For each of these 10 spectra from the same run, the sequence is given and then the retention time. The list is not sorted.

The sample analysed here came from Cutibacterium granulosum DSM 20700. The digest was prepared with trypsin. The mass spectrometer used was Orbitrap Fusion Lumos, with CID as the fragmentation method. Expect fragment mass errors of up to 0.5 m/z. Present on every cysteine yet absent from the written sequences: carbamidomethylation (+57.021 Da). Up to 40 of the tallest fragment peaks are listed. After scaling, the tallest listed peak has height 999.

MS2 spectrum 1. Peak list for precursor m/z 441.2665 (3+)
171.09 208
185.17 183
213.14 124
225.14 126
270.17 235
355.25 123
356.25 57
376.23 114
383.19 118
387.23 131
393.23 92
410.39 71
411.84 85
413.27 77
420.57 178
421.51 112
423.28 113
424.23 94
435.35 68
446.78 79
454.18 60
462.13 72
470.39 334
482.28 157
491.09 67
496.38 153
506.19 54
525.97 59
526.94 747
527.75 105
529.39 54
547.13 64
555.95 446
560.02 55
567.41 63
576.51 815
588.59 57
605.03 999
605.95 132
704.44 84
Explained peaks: 376.23 y4, 420.57 y8++, 470.39 y9++ +V, 526.94 y10++ +L, 576.51 y11++ +V, 605.03 y12++ +G, 171.09 b2 +LG, 270.17 b3 +V, 383.19 b4 +L, 482.28 b5 +V, 411.84 y8-H2O++, 567.41 y11-H2O++, 355.25 a4, 435.35 parent-H2O+++
Proposed sequence: LGVLVDHLVAGTK
ID confidence: 99%
tR = 43.6 min

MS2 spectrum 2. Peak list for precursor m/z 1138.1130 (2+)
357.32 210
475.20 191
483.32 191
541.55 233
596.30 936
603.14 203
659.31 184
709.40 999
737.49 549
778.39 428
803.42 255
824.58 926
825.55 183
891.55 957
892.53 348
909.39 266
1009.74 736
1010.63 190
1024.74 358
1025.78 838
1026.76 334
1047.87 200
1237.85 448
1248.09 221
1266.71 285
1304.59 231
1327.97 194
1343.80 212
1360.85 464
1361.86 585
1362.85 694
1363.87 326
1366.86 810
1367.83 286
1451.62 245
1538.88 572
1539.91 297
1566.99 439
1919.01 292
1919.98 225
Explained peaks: 357.32 y3 +LPK, 541.55 y5 +LA, 737.49 y7 +PV, 824.58 y8 +S, 1009.74 y10 +GQ, 1237.85 y12 +VE, 1366.86 y13 +E, 1566.99 y15 +SI, 483.32 b4, 596.30 b5 +L, 709.40 b6 +L, 909.39 b8 +SI, 1266.71 b11 +EVE, 1451.62 b13 +GQ, 1538.88 b14 +S, 1919.01 b18, 778.39 b7-H2O, 891.55 b8-H2O, 825.55 y8 iso1, 892.53 b8-H2O iso1, 1010.63 y10 iso1, 1367.83 y13 iso1, 1539.91 b14 iso1, 1919.98 b18 iso1
Proposed sequence: [Gln->pyro-Glu]-QENQLLSIEVEGQSPVLALPK
ID confidence: 99%
tR = 77.5 min

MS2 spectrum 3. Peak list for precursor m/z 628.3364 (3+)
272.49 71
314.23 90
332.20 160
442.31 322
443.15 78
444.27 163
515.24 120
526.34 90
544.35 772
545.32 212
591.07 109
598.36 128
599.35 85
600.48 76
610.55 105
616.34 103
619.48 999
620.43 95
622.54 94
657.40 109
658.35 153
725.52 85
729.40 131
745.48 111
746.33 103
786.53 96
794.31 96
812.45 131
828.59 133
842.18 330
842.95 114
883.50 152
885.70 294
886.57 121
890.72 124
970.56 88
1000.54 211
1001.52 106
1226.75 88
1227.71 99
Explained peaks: 332.20 y3 +KGK, 544.35 y5 +PD, 272.49 y5++, 657.40 y6 +I, 786.53 y7 +E, 883.50 y8 +P, 442.31 y8++, 970.56 y9 +S, 842.18 y15++, 885.70 y16++ +S, 1000.54 b9, 1226.75 b11 +PE, 314.23 y3-H2O, 526.34 y5-H2O, 658.35 y12-H2O++, 622.54 parent-H2O+++, 545.32 y5 iso1, 1001.52 b9 iso1
Proposed sequence: ISAYDHILSPEIPDKGK
ID confidence: 99%
tR = 39.6 min

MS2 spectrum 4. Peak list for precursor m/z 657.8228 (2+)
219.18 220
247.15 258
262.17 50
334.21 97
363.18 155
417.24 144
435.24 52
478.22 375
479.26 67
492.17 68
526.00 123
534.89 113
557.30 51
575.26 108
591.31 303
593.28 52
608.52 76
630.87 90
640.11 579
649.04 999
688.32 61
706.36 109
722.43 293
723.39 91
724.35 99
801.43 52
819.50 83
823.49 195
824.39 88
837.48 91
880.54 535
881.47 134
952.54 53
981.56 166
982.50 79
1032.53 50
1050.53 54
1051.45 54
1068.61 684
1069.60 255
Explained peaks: 262.17 y2 +SR, 363.18 y3 +T, 478.22 y4 +D, 591.31 y5 +L, 722.43 y6 +M, 823.49 y7 +T, 880.54 y8 +G, 981.56 y9 +T, 1068.61 y10 +S, 534.89 y10++, 608.52 y11++ +F, 247.15 b2 +VF, 334.21 b3 +S, 435.24 b4 +T, 492.17 b5 +G, 593.28 b6 +T, 724.35 b7 +M, 837.48 b8 +L, 952.54 b9 +D, 1050.53 y10-H2O, 526.00 y10-H2O++, 417.24 b4-H2O, 575.26 b6-H2O, 706.36 b7-H2O, 819.50 b8-H2O, 219.18 a2, 649.04 parent-H2O++, 479.26 y4 iso1, 723.39 y6 iso1, 824.39 y7 iso1, 881.47 y8 iso1, 982.50 y9 iso1, 1069.60 y10 iso1
Proposed sequence: VFSTGTMLDTSR
ID confidence: 99%
tR = 42.3 min

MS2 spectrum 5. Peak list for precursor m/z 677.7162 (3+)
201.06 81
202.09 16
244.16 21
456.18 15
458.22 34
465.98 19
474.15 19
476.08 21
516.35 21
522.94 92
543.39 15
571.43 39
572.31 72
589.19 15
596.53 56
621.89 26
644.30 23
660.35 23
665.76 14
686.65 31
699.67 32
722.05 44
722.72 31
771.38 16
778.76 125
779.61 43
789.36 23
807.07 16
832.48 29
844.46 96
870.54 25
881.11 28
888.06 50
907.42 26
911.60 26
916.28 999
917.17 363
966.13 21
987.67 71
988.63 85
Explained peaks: 244.16 y2 +PK, 987.67 y9, 686.65 y12++ +EVR, 722.05 y13++ +A, 778.76 y14++ +L, 844.46 y15++ +M, 916.28 y17++ +GS, 201.06 b2 +TV, 476.08 b5 +GSM, 660.35 b7 +LA, 522.94 b10++ +EVR
Proposed sequence: TVGSMLAEVRPTLFVSVPK
ID confidence: 99%
tR = 64.9 min

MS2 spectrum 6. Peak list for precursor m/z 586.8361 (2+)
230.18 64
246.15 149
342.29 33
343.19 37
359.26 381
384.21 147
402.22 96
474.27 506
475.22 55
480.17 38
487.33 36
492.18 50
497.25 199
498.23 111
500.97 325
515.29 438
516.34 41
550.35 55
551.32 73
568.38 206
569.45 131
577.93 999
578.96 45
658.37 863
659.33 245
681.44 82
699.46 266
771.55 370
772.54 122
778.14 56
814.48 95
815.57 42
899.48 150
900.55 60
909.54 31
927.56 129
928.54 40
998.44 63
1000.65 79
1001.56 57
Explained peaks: 359.26 y3 +IAR, 474.27 y4 +D, 658.37 y6 +AI, 771.55 y7 +L, 899.48 y8 +Q, 1000.65 y9 +T, 500.97 y9++, 402.22 b4, 515.29 b5 +L, 699.46 b7 +AI, 814.48 b8 +D, 927.56 b9 +I, 998.44 b10 +A, 342.29 y3-NH3, 384.21 b4-H2O, 497.25 b5-H2O, 568.38 b6-H2O, 681.44 b7-H2O, 909.54 b9-H2O, 487.33 a5, 246.15 y2 or a3, 577.93 parent-H2O++, 475.22 y4 iso1, 516.34 b5 iso1, 659.33 y6 iso1, 772.54 y7 iso1, 815.57 b8 iso1, 900.55 y8 iso1, 928.54 b9 iso1, 1001.56 y9 iso1
Proposed sequence: TATQLAIDIAR
ID confidence: 99%
tR = 43.8 min

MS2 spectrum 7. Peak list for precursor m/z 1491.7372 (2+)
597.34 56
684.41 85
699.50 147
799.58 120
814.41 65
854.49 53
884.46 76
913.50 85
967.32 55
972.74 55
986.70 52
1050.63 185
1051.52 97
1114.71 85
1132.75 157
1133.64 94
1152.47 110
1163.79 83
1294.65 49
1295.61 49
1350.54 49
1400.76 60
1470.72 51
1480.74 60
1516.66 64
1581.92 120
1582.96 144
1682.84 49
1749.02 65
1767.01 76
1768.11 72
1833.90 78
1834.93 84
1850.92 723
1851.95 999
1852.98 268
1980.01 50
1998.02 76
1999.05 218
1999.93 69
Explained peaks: 699.50 y8, 814.41 y9 +D, 913.50 y10 +V, 1050.63 y11 +H, 1163.79 y12 +I, 1294.65 y13 +M, 1480.74 y15 +GE, 1581.92 y16 +T, 1682.84 y17 +T, 1850.92 y19 +PA, 1998.02 y20 +F, 1350.54 y26++, 684.41 b7, 799.58 b8 +D, 1132.75 b10 +WF, 1980.01 y20-H2O, 1114.71 b10-H2O, 1051.52 y11 iso1, 1133.64 b10 iso1, 1295.61 y13 iso1, 1582.96 y16 iso1, 1851.95 y19 iso1
Proposed sequence: AIVSLLSDWFPATTGEMIHVDGGLHSTGA
ID confidence: 99%
tR = 76.8 min

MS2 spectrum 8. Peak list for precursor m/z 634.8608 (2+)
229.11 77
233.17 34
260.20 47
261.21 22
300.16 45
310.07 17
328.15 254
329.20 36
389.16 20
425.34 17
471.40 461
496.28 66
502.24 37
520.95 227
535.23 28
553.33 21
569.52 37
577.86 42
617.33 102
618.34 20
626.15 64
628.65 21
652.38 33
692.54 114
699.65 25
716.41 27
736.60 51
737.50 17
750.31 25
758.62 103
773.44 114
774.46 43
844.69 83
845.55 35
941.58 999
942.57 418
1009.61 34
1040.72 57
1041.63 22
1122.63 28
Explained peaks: 260.20 y2 +IK, 389.16 y3 +E, 502.24 y4 +I, 617.33 y5 +D, 716.41 y6 +V, 773.44 y7 +G, 941.58 y9 +PA, 471.40 y9++, 1040.72 y10 +V, 520.95 y10++, 229.11 b2 +LD, 328.15 b3 +V, 425.34 b4 +P, 496.28 b5 +A, 553.33 b6 +G, 652.38 b7 +V, 1009.61 b10 +DIE, 1122.63 b11 +I, 535.23 b6-H2O, 300.16 a3, 618.34 y5 iso1, 774.46 y7 iso1, 942.57 y9 iso1, 1041.63 y10 iso1
Proposed sequence: LDVPAGVDIEIK
ID confidence: 99%
tR = 58.7 min

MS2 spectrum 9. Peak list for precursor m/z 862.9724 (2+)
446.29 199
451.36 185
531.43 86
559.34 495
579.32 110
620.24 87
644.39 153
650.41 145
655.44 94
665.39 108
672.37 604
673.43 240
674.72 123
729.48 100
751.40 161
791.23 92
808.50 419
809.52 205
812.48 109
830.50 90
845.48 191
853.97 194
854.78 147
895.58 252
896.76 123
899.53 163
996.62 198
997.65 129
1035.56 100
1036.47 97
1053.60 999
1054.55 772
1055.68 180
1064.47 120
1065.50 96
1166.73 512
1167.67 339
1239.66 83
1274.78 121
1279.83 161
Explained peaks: 451.36 y3 +YLR, 579.32 y4 +Q, 650.41 y5 +A, 751.40 y6 +T, 808.50 y7 +G, 895.58 y8 +S, 996.62 y9 +T, 1053.60 y10 +G, 1166.73 y11 +I, 1279.83 y12 +L, 446.29 b4, 559.34 b5 +L, 672.37 b6 +I, 729.48 b7 +G, 830.50 b8 +T, 1274.78 b13, 1035.56 y10-H2O, 655.44 b6-NH3, 812.48 b8-H2O, 899.53 b9-H2O, 531.43 a5, 644.39 a6, 853.97 parent-H2O++, 673.43 b6 iso1, 809.52 y7 iso1, 896.76 y8 iso1, 997.65 y9 iso1, 1054.55 y10 iso1, 1167.67 y11 iso1
Proposed sequence: IGFQLIGTSGTAQYLR
ID confidence: 99%
tR = 63.6 min

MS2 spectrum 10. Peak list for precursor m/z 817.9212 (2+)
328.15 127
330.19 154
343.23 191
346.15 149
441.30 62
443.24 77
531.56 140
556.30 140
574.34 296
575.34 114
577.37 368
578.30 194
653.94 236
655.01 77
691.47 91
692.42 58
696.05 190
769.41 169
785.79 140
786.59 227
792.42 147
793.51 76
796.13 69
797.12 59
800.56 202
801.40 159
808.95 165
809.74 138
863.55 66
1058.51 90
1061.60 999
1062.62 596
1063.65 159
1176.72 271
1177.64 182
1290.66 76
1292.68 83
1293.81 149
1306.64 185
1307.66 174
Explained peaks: 343.23 y3 +PAR, 577.37 y5 +PH, 691.47 y6 +N, 792.42 y7 +T, 863.55 y8 +A, 1061.60 y10 +PT, 531.56 y10++, 1176.72 y11 +D, 696.05 y13++ +TI, 346.15 b3 +MLT, 574.34 b5 +ID, 1058.51 b10, 1292.68 b12 +PH, 328.15 b3-H2O, 441.30 b4-H2O, 556.30 b5-H2O, 808.95 parent-H2O++, 575.34 b5 iso1, 793.51 y7 iso1, 1062.62 y10 iso1, 1177.64 y11 iso1
Proposed sequence: MLTIDPTATNPHPAR
ID confidence: 99%
tR = 33.4 min